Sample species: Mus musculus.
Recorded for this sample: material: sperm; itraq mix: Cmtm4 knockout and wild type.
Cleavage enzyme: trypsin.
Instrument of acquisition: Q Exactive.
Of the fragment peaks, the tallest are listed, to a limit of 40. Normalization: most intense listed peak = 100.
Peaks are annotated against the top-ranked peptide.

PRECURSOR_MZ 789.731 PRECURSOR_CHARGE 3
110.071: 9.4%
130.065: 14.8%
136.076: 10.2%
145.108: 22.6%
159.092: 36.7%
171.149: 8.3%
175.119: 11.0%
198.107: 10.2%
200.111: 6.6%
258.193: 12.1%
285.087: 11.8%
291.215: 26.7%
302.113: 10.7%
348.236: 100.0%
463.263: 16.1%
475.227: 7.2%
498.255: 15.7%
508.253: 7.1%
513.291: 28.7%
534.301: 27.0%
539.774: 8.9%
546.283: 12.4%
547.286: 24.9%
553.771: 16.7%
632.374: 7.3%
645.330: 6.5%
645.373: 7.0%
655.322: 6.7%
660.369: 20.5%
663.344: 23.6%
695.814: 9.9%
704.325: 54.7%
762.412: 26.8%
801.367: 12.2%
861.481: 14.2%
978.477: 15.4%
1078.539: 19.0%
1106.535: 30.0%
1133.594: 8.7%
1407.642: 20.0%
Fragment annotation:
y1 +K[iTRAQ4plex]: 291.215
y2 +G: 348.236
y3 +D: 463.263
y4 +A: 534.301
y5 +E: 663.344
y6 +V: 762.412
y7 +V: 861.481
b3 +[iTRAQ4plex]-RPD: 513.291
b8: 978.477
b9 +Q: 1106.535
b9^2: 553.771
b11 +WD: 1407.642
b11^2: 704.325
y5-H2O: 645.330
b11-NH3^2: 695.814
a9: 1078.539
int WD: 302.113
immonium W: 159.092
tag ion: 145.108
Proposed peptide: [iTRAQ4plex]-RPDFSSSGQWDVVVEADGK[iTRAQ4plex]
ID confidence: 99%
Explained intensity: 68%; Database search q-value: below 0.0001; Protein match: Flavin-containing monooxygenase (Gm4846, B2RWH8); Order not fixed by the main ion series: R1-D3, F4-G8, W10-D11